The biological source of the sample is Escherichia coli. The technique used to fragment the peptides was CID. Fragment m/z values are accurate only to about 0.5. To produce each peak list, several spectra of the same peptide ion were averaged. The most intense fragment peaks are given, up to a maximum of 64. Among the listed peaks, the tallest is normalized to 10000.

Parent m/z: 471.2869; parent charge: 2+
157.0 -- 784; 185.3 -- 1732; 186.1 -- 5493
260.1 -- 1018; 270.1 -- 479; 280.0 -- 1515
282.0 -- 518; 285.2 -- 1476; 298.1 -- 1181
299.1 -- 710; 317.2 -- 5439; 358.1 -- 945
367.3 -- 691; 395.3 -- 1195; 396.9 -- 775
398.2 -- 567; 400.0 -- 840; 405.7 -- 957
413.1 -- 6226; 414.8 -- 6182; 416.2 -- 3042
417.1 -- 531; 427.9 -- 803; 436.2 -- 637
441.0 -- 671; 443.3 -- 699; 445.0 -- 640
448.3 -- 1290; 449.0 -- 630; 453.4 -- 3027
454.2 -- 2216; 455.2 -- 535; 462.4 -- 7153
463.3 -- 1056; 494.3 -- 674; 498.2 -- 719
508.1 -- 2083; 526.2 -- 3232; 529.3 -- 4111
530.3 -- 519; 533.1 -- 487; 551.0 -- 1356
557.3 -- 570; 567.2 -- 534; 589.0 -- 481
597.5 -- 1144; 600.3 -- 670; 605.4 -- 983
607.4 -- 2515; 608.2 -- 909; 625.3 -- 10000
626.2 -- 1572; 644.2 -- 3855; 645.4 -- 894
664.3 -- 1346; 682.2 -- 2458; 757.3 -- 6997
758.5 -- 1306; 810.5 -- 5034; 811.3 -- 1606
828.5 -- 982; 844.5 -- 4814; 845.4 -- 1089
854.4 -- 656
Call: PSLDLVGKI
Estimated confidence: firm
Chemical formula: C43H76N10O13; Intensity explained: 63%; Bond coverage: 8 of 8; Protein match: Alkyl hydroperoxide reductase C (ahpC, P0AE08); Species: Escherichia coli
Fragment assignments: 260.1 [y2], 317.2 [y3], 416.2 [y4], 529.3 [y5], 644.2 [y6], 757.3 [y7], 844.5 [y8], 298.1 [b3], 413.1 [b4], 526.2 [b5], 625.3 [b6], 682.2 [b7], 810.5 [b8], 405.7 [b8++], 398.2 [y4-H2O], 280.0 [b3-H2O], 508.1 [b5-H2O], 607.4 [b6-H2O], 664.3 [b7-H2O], 157.0 [a2], 270.1 [a3], 498.2 [a5], 462.4 [prec-H2O++], 417.1 [y4 isotope], 530.3 [y5 isotope], 626.2 [b6 isotope], 845.4 [y8 isotope]